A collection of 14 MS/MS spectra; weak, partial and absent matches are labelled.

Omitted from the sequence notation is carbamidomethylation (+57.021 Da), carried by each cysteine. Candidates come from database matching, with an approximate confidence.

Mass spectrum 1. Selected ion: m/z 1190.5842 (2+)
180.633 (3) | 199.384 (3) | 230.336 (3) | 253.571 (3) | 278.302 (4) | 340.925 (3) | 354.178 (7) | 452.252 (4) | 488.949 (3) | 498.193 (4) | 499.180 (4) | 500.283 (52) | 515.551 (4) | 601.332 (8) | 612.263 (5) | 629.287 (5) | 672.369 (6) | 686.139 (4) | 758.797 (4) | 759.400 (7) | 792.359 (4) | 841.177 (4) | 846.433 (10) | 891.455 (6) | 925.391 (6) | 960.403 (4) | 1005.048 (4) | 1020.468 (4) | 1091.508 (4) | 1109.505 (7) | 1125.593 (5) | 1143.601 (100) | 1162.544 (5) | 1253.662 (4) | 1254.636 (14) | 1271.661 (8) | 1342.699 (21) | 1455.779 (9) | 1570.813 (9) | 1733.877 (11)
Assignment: SGSTNSLYDLAQPSLSSATPQQK (0.99)
Elemental formula: C100H162N28O39
Organism: Saccharomyces cerevisiae
Order taken from the database: S1-L7, P13-L15, P20-K23
Peaks accounted for:
int. PQQ: 354.178
y4: 500.283
y5: 601.332
b7-H2O: 629.287
y6: 672.369
y7: 759.400
b8-H2O: 792.359
y8: 846.433
b9: 925.391
b10-H2O: 1020.468
b11-H2O: 1091.508
b11: 1109.505
y11-H2O: 1125.593
y11: 1143.601
y12-NH3: 1254.636
y12: 1271.661
y13: 1342.699
y14: 1455.779
y15: 1570.813
y16: 1733.877

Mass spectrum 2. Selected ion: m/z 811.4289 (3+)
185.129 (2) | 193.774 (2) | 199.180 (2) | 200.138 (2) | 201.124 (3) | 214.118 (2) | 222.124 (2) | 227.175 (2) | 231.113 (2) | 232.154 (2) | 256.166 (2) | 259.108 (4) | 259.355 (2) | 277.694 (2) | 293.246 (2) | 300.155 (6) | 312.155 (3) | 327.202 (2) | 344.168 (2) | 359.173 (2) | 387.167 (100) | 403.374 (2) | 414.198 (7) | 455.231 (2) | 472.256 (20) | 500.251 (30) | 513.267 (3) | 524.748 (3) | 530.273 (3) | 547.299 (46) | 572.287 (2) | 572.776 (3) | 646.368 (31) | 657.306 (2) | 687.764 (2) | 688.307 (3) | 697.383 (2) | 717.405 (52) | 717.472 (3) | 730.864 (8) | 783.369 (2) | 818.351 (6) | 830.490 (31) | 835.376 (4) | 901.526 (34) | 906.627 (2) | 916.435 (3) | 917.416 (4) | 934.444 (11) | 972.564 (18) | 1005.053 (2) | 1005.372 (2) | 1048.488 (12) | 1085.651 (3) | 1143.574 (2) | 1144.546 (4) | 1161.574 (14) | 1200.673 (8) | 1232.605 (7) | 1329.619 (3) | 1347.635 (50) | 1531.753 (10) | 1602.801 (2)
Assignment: QGTWTNFVNLADLAALAVPAGFR (0.99)
Elemental formula: C112H170N30O31
Organism: Saccharomyces cerevisiae
Order taken from the database: Q1-N6, P19-R23
Peaks accounted for:
int. LA: 185.129
int. VN: 214.118
int. LAA: 256.166
int. LAD: 300.155
int. VNL: 327.202
int. NLAD: 414.198
y5-NH3: 530.273
y5: 547.299
y6: 646.368
b6: 688.307
y7: 717.405
b7-NH3: 818.351
y8: 830.490
b7: 835.376
y9: 901.526
b8-H2O: 916.435
b8-NH3: 917.416
b8: 934.444
y10: 972.564
b9: 1048.488
y11: 1085.651
b10-NH3: 1144.546
b10: 1161.574
y12: 1200.673
b11: 1232.605
b12-H2O: 1329.619
b12: 1347.635
b14: 1531.753
b15: 1602.801

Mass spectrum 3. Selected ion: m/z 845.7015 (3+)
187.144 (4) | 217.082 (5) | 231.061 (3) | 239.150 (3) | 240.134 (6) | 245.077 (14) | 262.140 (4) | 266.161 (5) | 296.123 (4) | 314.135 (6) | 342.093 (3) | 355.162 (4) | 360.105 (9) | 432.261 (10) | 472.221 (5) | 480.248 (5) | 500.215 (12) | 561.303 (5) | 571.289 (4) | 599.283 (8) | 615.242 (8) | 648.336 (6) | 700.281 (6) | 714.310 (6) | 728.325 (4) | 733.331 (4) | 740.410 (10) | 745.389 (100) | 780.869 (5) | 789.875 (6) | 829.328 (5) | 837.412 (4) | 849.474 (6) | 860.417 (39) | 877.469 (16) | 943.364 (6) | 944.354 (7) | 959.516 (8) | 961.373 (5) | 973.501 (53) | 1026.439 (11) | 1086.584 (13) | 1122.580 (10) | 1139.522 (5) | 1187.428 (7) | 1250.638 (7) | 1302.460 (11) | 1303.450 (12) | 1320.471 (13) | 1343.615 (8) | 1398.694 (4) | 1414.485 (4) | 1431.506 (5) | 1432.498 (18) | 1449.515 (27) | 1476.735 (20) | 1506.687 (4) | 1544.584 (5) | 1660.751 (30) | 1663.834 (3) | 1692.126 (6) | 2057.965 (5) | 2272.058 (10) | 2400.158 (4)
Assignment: QKESEDEDEDDEIIDPSEWVK (0.90)
Elemental formula: C106H159N25O47
Organism: Saccharomyces cerevisiae
Order taken from the database: Q1-D8, E9-D11, W19-K21
Peaks accounted for:
int. ES: 217.082
int. DD: 231.061
b2-H2O: 239.150
b2-NH3: 240.134
int. ED: 245.077
int. PSE-H2O: 296.123
int. PSE: 314.135
int. DED-H2O: 342.093
int. DED: 360.105
y3: 432.261
int. PSEW: 500.215
y4: 561.303
int. PSEWV: 599.283
y5: 648.336
b6-NH3: 700.281
y6: 745.389
b7-NH3: 829.328
y7: 860.417
b8-H2O: 943.364
b8-NH3: 944.354
b8: 961.373
y8: 973.501
y9: 1086.584
b10-H2O: 1187.428
b11-H2O: 1302.460
b11-NH3: 1303.450
b11: 1320.471
b12-H2O: 1431.506
b12-NH3: 1432.498
b12: 1449.515
b13-H2O: 1544.584

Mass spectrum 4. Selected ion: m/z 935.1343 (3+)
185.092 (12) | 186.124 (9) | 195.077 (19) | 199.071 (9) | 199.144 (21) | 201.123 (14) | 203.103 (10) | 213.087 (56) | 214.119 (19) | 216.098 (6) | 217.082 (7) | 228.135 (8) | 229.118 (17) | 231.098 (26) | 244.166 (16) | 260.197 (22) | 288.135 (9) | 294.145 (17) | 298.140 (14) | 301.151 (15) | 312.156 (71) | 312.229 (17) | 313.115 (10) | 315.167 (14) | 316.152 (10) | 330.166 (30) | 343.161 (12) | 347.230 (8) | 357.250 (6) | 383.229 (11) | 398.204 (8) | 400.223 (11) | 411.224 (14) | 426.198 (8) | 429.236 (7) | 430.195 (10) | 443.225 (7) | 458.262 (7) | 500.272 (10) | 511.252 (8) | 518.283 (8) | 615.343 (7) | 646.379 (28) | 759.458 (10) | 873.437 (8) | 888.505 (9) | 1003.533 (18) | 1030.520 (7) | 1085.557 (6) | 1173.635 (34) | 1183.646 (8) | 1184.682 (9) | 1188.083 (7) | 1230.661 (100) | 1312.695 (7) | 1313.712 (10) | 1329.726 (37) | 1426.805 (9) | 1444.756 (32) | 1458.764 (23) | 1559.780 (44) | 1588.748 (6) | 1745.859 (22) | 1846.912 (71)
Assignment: ETVVESVNVTWDDVGGLDEIKEELK (0.99)
Elemental formula: C122H195N29O46
Organism: Saccharomyces cerevisiae
Order taken from the database: E1-T2, E5-V7, N8-V9, G16-L17, L24-K25
Peaks accounted for:
int. VN-CO: 186.124
int. ES-H2O: 199.071
int. VV: 199.144
int. TV: 201.123
a2: 203.103
b2-H2O: 213.087
int. VN: 214.119
int. ES: 217.082
int. GGL: 228.135
int. VE: 229.118
b2: 231.098
y2: 260.197
int. TW: 288.135
int. VES-H2O: 298.140
int. SVN: 301.151
b3-H2O: 312.156
int. NVT: 315.167
int. VES: 316.152
b3: 330.166
int. GGLD: 343.161
int. SVNV: 400.223
b4-H2O: 411.224
b4: 429.236
int. ESVN: 430.195
y4-H2O: 500.272
y4: 518.283
y5: 646.379
y6: 759.458
y15++: 873.437
y7: 888.505
y8: 1003.533
y18++: 1030.520
y10: 1173.635
y21++: 1188.083
y11: 1230.661
y12-NH3: 1312.695
y12: 1329.726
y13: 1444.756
y14: 1559.780
y15: 1745.859
y16: 1846.912

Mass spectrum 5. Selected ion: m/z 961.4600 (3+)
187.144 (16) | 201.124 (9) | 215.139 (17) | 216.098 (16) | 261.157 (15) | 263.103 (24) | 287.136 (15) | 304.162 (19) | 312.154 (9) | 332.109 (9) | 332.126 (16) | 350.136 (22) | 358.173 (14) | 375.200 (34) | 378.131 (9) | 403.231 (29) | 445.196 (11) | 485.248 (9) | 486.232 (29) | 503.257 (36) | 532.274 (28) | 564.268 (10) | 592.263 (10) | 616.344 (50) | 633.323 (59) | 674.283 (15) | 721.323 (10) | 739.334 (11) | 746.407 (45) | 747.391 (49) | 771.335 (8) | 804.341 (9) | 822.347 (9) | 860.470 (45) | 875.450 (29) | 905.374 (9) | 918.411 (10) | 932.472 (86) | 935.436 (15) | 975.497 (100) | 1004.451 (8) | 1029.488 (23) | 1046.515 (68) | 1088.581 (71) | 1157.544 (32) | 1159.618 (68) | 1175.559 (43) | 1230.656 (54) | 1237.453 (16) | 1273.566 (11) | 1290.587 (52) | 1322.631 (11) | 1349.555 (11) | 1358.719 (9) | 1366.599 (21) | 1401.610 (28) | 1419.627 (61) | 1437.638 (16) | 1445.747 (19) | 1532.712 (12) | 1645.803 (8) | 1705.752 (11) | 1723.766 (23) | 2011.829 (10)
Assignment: FDSIGNGMLSSQEASQAAIDLMLQNNK (0.99)
Elemental formula: C120H196N34O44S2
Organism: Saccharomyces cerevisiae
Order taken from the database: F1-D2, I4-M8, S10-E13, N26-K27
Peaks accounted for:
int. SI: 201.124
int. SQ: 216.098
y2: 261.157
b2: 263.103
int. ASQ: 287.136
b3-H2O: 332.126
b3: 350.136
y3-NH3: 358.173
y3: 375.200
y4-H2O: 485.248
y4-NH3: 486.232
y4: 503.257
y5: 616.344
b7-NH3: 674.283
y6: 747.391
b8-H2O: 804.341
b8: 822.347
y7: 860.470
b9-NH3: 918.411
b9: 935.436
y8: 975.497
b10-H2O: 1004.451
y9: 1088.581
y10: 1159.618
y11: 1230.656
y12: 1358.719
b13: 1366.599
b14-H2O: 1419.627
b14: 1437.638
y13: 1445.747
b17-H2O: 1705.752
b17: 1723.766

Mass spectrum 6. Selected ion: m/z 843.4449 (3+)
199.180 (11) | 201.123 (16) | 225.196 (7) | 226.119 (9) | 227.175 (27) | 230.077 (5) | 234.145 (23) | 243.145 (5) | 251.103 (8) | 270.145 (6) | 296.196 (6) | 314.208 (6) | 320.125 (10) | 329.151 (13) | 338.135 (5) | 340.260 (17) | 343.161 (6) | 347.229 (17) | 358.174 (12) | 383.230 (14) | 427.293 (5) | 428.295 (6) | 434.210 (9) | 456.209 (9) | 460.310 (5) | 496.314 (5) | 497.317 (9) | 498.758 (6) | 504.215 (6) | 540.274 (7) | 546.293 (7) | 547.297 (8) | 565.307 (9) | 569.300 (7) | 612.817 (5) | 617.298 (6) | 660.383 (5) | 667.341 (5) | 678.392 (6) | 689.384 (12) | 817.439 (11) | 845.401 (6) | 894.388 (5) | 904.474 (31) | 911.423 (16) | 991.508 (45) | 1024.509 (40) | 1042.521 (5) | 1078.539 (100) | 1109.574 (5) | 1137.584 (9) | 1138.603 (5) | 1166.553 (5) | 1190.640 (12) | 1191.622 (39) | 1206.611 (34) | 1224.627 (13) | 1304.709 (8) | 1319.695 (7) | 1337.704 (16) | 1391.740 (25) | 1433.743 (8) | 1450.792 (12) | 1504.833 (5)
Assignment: NKDPLNDNLLSLLSSSQNDIISK (0.99)
Elemental formula: C107H182N30O40
Organism: Saccharomyces cerevisiae
Order taken from the database: N1-K2, P4-N8, N18-D19, S22-K23
Peaks accounted for:
int. LL-CO: 199.180
int. LS: 201.123
b2-NH3: 226.119
int. LL: 227.175
int. ND: 230.077
y2: 234.145
b2: 243.145
int. LLS-H2O: 296.196
int. LLS: 314.208
int. LND: 343.161
y3: 347.229
b3: 358.174
int. LLSL: 427.293
y4: 460.310
b10++: 569.300
b11++: 612.817
int. PLNDNL: 667.341
y6: 689.384
y7: 817.439
y8: 904.474
b8: 911.423
y9: 991.508
b9: 1024.509
y10: 1078.539
b10: 1137.584
y11: 1191.622
b11-H2O: 1206.611
b11: 1224.627
y12: 1304.709
b12-H2O: 1319.695
b12: 1337.704
y13: 1391.740
b13: 1450.792
y14: 1504.833

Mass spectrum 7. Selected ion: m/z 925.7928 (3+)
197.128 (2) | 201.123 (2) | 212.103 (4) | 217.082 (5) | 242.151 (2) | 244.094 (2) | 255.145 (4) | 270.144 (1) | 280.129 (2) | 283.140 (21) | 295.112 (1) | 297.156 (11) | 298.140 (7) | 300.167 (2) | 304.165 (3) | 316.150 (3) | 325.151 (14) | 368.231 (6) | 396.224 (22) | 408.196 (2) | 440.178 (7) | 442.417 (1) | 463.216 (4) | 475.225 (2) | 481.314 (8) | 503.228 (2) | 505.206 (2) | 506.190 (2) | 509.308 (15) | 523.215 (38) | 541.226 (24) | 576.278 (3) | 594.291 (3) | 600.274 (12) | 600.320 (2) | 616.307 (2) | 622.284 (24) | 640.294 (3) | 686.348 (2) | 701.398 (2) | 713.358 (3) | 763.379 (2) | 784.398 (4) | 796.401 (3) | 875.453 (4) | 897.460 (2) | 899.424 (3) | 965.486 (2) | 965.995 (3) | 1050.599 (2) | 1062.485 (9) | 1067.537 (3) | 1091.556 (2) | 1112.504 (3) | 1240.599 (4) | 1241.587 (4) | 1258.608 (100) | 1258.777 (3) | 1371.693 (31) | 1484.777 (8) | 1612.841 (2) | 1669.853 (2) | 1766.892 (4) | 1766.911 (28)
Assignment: TSAAISAPTGTSQPTETIGEKLSNEER (0.60)
Peaks accounted for:
int. APT: 270.144
y2: 304.165
y7: 875.453
y24++: 1258.608
b15: 1371.693

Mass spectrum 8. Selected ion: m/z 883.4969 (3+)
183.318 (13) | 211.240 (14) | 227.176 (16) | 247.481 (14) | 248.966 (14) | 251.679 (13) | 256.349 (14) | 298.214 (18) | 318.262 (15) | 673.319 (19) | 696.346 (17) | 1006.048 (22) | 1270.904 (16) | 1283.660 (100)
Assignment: IIILFSLVITQVGFSGAYM[Oxidation]IFTAK (0.60)
Peaks accounted for:
b2: 227.176

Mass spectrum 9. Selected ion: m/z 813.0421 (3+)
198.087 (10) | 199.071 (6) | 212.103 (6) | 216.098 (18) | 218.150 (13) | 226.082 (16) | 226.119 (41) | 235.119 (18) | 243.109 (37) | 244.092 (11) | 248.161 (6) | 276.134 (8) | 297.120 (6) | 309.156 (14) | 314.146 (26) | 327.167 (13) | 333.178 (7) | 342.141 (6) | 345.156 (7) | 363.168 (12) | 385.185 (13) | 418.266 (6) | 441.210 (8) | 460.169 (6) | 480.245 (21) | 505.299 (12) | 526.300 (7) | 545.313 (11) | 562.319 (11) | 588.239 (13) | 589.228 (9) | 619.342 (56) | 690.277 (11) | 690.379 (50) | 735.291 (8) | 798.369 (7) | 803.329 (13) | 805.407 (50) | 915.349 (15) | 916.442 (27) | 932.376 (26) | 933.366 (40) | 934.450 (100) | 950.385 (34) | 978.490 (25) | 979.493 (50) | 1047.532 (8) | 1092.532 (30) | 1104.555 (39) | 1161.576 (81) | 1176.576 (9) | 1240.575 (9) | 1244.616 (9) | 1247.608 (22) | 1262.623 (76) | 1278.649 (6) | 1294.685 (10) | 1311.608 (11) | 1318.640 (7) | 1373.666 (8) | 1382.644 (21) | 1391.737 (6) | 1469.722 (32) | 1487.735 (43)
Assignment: QSFQDTNEPQTGGIEDAGGSGTIK (0.99)
Elemental formula: C100H157N29O42
Organism: Saccharomyces cerevisiae
Order taken from the database: Q1-S2, Q4-D5, T6-E8, P9-Q10, G21-K24
Peaks accounted for:
b2-H2O: 198.087
b2-NH3: 199.071
b2: 216.098
int. PQ: 226.119
int. QD: 244.092
int. FQ: 276.134
int. PQT-H2O: 309.156
int. PQT: 327.167
b3-H2O: 345.156
b3: 363.168
y4: 418.266
int. PQTGG: 441.210
int. DTNE: 460.169
y5: 505.299
y6: 562.319
b5-H2O: 588.239
b5-NH3: 589.228
y7: 619.342
b6-NH3: 690.277
y8: 690.379
b7-H2O: 803.329
y9: 805.407
y19++: 916.442
b8-H2O: 932.376
b8-NH3: 933.366
y10: 934.450
b8: 950.385
y11: 1047.532
y12: 1104.555
y13: 1161.576
y14-H2O: 1244.616
y14: 1262.623
y15-NH3: 1373.666
y16-H2O: 1469.722
y16: 1487.735

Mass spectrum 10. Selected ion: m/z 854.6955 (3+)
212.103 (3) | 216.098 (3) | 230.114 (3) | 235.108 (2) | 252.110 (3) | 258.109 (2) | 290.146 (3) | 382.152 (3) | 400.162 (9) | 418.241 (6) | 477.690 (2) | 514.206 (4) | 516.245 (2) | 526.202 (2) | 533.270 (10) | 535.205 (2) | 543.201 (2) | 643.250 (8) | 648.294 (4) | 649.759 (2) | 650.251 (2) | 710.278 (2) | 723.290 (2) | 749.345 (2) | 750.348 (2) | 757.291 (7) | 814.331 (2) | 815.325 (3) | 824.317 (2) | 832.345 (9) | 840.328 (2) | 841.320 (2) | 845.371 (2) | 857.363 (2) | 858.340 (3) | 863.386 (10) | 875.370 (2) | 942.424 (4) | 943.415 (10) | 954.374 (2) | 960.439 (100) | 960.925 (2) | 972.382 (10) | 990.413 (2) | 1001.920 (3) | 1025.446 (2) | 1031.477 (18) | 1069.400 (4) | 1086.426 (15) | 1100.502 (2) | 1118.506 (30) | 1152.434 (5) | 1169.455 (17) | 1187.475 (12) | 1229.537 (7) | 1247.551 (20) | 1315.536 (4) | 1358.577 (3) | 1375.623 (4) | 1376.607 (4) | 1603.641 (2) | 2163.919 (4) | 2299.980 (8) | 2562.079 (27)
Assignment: DFHNENTNNTQESAPNTDDRDK (0.99)
Elemental formula: C101H152N34O45
Organism: Saccharomyces cerevisiae
Order taken from the database: D1-F2, R20-K22
Peaks accounted for:
int. PN: 212.103
int. NT: 216.098
int. TQ: 230.114
a2: 235.108
int. HN: 252.110
int. QE: 258.109
b3-H2O: 382.152
b3: 400.162
y3: 418.241
b8-H2O++: 477.690
b4: 514.206
y9++: 516.245
y4: 533.270
b9-NH3++: 535.205
b5: 643.250
y5: 648.294
b11-NH3++: 649.759
y6: 749.345
b6: 757.291
b7-H2O: 840.328
b7-NH3: 841.320
y7-H2O: 845.371
b7: 858.340
y7: 863.386
y8-H2O: 942.424
y8-NH3: 943.415
b8-H2O: 954.374
y8: 960.439
b8: 972.382
y9: 1031.477
b9-NH3: 1069.400
b9: 1086.426
y10-H2O: 1100.502
y10: 1118.506
b10-H2O: 1169.455
b10: 1187.475
y11-H2O: 1229.537
y11: 1247.551
b11: 1315.536
y12-NH3: 1358.577
y12: 1375.623
y20: 2299.980
precursor: 2562.079

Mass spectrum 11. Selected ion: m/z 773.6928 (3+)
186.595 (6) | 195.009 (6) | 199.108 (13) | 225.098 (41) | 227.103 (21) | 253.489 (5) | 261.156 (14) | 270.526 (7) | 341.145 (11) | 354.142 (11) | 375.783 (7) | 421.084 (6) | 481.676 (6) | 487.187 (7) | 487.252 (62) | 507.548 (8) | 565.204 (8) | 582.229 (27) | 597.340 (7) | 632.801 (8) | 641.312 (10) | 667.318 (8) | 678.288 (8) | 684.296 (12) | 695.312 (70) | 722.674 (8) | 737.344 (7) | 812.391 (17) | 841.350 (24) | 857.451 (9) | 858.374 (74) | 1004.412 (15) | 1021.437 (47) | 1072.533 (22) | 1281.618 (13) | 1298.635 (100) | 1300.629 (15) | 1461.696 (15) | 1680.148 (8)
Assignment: SHENNLYYPENTNQKPENK (0.99)
Elemental formula: C99H147N29O36
Organism: Saccharomyces cerevisiae
Order taken from the database: S1-H2, P9-E10, N11-T12, N13-K15, P16-E17, N18-K19
Peaks accounted for:
y3-H2O++: 186.595
int. PE-CO: 199.108
b2: 225.098
int. PE: 227.103
y2: 261.156
int. PEN: 341.145
b3: 354.142
y4: 487.252
b5-NH3: 565.204
b5: 582.229
y5-H2O: 597.340
y11-NH3++: 641.312
a6: 667.318
b6-NH3: 678.288
int. PENTNQ: 684.296
b6: 695.312
b7-NH3: 841.350
y7: 857.451
b7: 858.374
b8-NH3: 1004.412
b8: 1021.437
y9: 1072.533
y11-NH3: 1281.618
y11: 1298.635
y12: 1461.696

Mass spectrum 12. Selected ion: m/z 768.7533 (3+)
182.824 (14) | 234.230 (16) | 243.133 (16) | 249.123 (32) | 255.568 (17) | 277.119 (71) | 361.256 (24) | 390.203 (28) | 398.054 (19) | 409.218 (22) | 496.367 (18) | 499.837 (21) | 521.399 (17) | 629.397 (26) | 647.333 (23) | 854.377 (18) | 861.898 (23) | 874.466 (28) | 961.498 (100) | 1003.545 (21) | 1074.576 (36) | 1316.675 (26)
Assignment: FELISVSLVNQLSNIENSIGK (0.90)
Elemental formula: C102H170N26O34
Organism: Saccharomyces cerevisiae
Order taken from the database: F1-E2, I4-V9, N10-Q11, N14-I15, E16-K21
Peaks accounted for:
int. EL: 243.133
a2: 249.123
b2: 277.119
b3: 390.203
y6: 647.333
y8: 874.466
y9: 961.498
y10: 1074.576
y12: 1316.675

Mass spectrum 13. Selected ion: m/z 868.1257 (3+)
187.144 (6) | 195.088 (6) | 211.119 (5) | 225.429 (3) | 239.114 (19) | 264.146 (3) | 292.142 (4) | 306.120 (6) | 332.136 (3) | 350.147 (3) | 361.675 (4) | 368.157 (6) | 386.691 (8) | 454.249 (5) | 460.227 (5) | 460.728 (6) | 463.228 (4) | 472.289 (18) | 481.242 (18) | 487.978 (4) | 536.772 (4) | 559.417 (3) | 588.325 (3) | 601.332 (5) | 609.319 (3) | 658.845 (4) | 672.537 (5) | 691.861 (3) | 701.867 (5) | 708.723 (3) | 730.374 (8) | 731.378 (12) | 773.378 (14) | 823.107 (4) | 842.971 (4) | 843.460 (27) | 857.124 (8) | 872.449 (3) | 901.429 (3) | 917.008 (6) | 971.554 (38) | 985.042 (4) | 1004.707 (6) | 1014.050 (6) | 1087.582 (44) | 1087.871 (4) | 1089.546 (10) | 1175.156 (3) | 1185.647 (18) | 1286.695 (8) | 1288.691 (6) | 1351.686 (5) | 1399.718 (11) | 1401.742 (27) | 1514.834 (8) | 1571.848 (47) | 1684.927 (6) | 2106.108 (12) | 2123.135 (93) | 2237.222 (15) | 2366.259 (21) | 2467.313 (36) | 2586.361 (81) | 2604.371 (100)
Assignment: HTELPGHFIGLNTVDKLEESPLR (0.99)
Elemental formula: C116H184N32O36
Organism: Saccharomyces cerevisiae
Order taken from the database: H1-T2, P5-H7, I9-G10, L11-N12, V14-D15, S20-R23
Peaks accounted for:
a2: 211.119
b2: 239.114
int. PGH: 292.142
b3-H2O: 350.147
b3: 368.157
b7++: 386.691
b8++: 460.227
b4-H2O: 463.228
y4: 472.289
b4: 481.242
y5: 601.332
int. PGHFIG: 609.319
b12++: 658.845
y12-H2O++: 691.861
y6: 730.374
y7: 843.460
b8-H2O: 901.429
y8: 971.554
b10: 1089.546
y10: 1185.647
y11: 1286.695
b13-H2O: 1399.718

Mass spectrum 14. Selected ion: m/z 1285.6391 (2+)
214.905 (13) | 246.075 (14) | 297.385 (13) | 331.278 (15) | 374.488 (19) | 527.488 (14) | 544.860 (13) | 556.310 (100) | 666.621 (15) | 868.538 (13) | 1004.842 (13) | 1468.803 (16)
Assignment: DGESVDASDLLVVLEEETLPPSQK (0.60)
Peaks accounted for:
y5: 556.310
y13: 1468.803

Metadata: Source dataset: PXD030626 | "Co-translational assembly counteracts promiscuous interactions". The biological material was derived from Saccharomyces cerevisiae. The study asks whether structural motifs in yeast nucleoporins drive co-translational assembly of nuclear pore subcomplexes. Quantitative mass spectrometry of StrepII-tagged Nsp1 pull-downs compared complex composition between Nup57 wild-type and Nup57 mutant strains (alpha-beta domain deletion and CCS1 chimeras with Nup82). Digestion was done with trypsin. The mass spectrometer was Orbitrap Fusion Lumos. Peaks come from MaxQuant's processed lists, in which most multiply charged fragments are given as 1+.